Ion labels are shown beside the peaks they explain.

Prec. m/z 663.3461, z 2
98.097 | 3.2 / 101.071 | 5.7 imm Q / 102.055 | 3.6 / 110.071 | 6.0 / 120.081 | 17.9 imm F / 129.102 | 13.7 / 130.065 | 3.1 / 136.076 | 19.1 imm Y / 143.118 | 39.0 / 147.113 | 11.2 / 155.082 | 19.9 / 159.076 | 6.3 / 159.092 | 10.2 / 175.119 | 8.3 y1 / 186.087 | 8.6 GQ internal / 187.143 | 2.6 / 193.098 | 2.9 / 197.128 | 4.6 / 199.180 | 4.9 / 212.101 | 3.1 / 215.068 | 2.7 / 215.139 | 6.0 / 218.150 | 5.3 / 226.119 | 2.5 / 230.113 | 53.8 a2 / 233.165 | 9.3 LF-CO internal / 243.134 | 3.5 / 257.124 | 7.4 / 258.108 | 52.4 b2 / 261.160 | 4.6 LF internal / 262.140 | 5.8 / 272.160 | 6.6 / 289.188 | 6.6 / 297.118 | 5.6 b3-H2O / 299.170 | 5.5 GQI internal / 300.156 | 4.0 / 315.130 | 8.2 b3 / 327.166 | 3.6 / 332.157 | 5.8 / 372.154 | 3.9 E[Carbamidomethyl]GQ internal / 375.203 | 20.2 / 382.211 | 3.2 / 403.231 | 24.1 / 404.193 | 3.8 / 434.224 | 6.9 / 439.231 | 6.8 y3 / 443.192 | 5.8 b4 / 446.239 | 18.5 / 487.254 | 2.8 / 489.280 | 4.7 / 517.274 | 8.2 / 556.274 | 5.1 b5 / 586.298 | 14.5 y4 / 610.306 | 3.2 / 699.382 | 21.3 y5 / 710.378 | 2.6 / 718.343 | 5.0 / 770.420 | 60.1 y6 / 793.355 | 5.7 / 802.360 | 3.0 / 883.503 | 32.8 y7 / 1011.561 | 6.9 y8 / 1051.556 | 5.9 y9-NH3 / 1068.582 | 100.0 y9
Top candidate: AE[Carbamidomethyl]GQIALFTYR [0.60]; or [Carbamidomethyl]-AEGQIALFTYR [0.10]; or none of these [0.30]
Observed mass: 1324.678 Da

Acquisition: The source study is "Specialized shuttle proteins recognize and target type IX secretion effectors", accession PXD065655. The sample is from Flavobacterium johnsoniae. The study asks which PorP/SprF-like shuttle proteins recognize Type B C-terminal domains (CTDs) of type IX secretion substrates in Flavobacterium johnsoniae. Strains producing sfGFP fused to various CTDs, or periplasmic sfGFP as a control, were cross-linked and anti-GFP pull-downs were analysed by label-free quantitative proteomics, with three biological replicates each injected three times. Sample conditions: strain: CJ1827 (streptomycin-resistant derivative of ATCC 17061); material: cell lysate; medium: Casitone Yeast Extract (CYE); extract: anti-GFP co-immunoprecipitation after DSSO cross-linking. Proteins were proteolysed with trypsin. Note that the instrument was Q Exactive Plus. Peaks come from MaxQuant's processed lists, in which most multiply charged fragments are given as 1+.